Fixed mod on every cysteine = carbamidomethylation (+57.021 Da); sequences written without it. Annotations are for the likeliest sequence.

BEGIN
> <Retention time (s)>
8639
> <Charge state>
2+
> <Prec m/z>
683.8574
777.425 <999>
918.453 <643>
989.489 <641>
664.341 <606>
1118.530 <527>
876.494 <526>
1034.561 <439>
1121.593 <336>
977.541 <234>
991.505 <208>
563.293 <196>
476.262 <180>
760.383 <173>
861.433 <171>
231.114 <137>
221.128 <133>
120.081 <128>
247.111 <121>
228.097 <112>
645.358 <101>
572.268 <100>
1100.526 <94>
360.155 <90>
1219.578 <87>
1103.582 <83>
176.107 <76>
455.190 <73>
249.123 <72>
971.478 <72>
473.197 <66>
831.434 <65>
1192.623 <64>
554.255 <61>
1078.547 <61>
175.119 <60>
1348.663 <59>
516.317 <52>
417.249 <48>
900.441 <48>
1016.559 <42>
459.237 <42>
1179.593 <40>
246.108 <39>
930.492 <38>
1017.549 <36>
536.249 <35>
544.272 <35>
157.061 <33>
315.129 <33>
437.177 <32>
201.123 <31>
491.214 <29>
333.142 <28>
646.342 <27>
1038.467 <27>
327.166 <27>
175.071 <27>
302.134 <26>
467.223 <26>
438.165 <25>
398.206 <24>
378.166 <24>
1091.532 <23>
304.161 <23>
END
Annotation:
ion	m/z
y1 +R	175.12
y4 +PGF	476.26
y5 +S	563.29
y6 +T	664.34
y7 +I	777.43
y8 +V	876.49
y9 +T	977.54
y10 +G	1034.56
y11 +S	1121.59
y12 +A	1192.62
b2 +SS	175.07
b3 +A	246.11
b4 +S	333.14
b6 +GT	491.21
y4-NH3	459.24
y10-H2O	1016.56
y11-H2O	1103.58
b2-H2O	157.06
b3-H2O	228.10
b4-H2O	315.13
b6-H2O	473.20
b7-H2O	572.27
internal TV	201.12
F immonium	120.08
Top candidate: SSASGTVITSPGFR (prob. 0.90)
PTMs: none | Molecular formula: C58H95N17O21 | Matched intensity: 51% | Backbone bonds with an ion: 10 of 13 | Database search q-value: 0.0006 | Source protein: DNA topoisomerase 1 (topA, A0A0V8RZH2) | Organism: Schaalia odontolytica | Termini: one end was not made by the enzyme

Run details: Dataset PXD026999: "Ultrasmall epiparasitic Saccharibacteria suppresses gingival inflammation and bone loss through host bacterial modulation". Sample source (organism): Schaalia odontolytica. Sample conditions: material: cell wall; medium: brain heart infusion (BHI) broth; time: 24 h growth; extract: mutanolysin-released cell wall proteins. enzyme=trypsin. The measurements were made on Orbitrap Fusion.